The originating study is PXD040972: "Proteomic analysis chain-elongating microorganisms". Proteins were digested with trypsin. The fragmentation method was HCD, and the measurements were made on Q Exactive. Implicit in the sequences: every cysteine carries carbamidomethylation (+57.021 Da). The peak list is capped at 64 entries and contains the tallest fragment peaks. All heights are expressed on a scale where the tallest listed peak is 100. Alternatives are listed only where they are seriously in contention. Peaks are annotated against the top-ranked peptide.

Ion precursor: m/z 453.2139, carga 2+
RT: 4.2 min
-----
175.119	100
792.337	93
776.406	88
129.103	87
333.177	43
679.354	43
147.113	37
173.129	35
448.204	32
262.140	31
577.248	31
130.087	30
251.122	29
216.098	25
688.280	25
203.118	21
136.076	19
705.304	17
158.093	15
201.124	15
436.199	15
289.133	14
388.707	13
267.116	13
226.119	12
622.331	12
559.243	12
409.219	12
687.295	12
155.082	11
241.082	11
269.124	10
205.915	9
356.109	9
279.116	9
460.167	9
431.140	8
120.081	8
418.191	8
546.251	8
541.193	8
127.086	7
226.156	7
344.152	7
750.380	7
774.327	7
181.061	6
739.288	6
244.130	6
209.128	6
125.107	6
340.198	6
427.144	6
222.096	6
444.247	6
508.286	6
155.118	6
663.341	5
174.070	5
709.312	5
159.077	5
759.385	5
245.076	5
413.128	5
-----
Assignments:
147.113  y(1)
262.140  y(2)
333.177  y(3)
448.204  y(4)
577.248  y(5)
705.304  y(6)
792.337  y(7)
201.124  b(2)
129.103  y(1)-H2O
130.087  y(1)-NH3
244.130  y(2)-H2O
687.295  y(6)-H2O
688.280  y(6)-NH3
344.152  y(6)-H2O++
774.327  y(7)-H2O
173.129  a(2)
431.140  int(EDAD)
460.167  int(SQED)
Best hit: ISQEDADK - 0.99
PTMs: none
Chemical formula: C36H60N10O17
Calculated monoisotopic mass: 904.4138 Da
Intensity explained: 45%
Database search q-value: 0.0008
Observed mass: 904.413 Da
Residues the ladder does not order: none
Apparently also in the isolation window: KPGNVYAR (2+), giving y(1) 175.119, b(2) 226.156, y(3) 409.219, y(4) 508.286, y(5) 622.331, y(6) 679.354, y(7) 776.406